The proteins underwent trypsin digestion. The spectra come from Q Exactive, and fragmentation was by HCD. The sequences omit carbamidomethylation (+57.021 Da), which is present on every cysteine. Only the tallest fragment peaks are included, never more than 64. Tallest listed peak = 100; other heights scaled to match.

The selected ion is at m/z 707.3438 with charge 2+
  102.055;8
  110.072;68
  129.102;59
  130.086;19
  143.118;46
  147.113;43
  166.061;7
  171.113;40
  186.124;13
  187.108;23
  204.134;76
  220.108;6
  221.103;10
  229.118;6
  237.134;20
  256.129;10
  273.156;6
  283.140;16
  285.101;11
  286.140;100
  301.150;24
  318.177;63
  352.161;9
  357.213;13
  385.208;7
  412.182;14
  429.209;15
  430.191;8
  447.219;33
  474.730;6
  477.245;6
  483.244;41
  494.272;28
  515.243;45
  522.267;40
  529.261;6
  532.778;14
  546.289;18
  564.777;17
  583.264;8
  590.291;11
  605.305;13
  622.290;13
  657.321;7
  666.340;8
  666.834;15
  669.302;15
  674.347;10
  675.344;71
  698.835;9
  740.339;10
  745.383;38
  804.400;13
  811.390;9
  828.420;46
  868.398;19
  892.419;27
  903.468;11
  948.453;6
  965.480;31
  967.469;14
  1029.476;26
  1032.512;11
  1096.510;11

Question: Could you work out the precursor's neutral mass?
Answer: The value is 1412.673 Da, the product of (m/z − 1.00728) and 2.

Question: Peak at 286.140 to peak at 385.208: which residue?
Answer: Observed 99.068, residue mass 99.068, matched to valine (V).

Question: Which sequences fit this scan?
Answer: GLDVHM(+15.99)AQVENGK
Estimated probability: 0.99

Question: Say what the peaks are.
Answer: 147.11 (y1 +K), 204.13 (y2 +G), 318.18 (y3 +N), 447.22 (y4 +E), 546.29 (y5 +V), 674.35 (y6 +Q), 745.38 (y7 +A), 892.42 (y8 +M(+15.99)), 1029.48 (y9 +H), 515.24 (y9++), 564.78 (y10++ +V), 622.29 (y11++ +D), 171.11 (b2 +GL), 286.14 (b3 +D), 385.21 (b4 +V), 522.27 (b5 +H), 669.30 (b6 +M(+15.99)), 740.34 (b7 +A), 868.40 (b8 +Q), 967.47 (b9 +V), 1096.51 (b10 +E), 129.10 (y1-H2O), 130.09 (y1-NH3), 186.12 (y2-H2O), 187.11 (y2-NH3), 301.15 (y3-NH3), 429.21 (y4-H2O), 430.19 (y4-NH3), 529.26 (y5-NH3), 657.32 (y6-NH3), 828.42 (y8-CH4SO), 965.48 (y9-CH4SO), 483.24 (y9-CH4SO++), 532.78 (y10-CH4SO++), 590.29 (y11-CH4SO++), 605.31 (b6-CH4SO), 804.40 (b8-CH4SO), 903.47 (b9-CH4SO), 1032.51 (b10-CH4SO), 143.12 (a2), 357.21 (a4), 494.27 (a5), 675.34 (p-CH4SO++), 698.84 (p-NH3++), 229.12 (int LD), 237.13 (int VH), 285.10 (int HM(+15.99)), 352.16 (int DVH), 102.06 (Imm-E), 110.07 (Imm-H)

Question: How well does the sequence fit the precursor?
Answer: Expected m/z 707.3432; deviation +0.9 ppm.

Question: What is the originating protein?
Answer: Coenzyme F420 hydrogenase subunit alpha (frhA, P19496, Methanothermobacter thermautotrophicus), residues 329 to 341.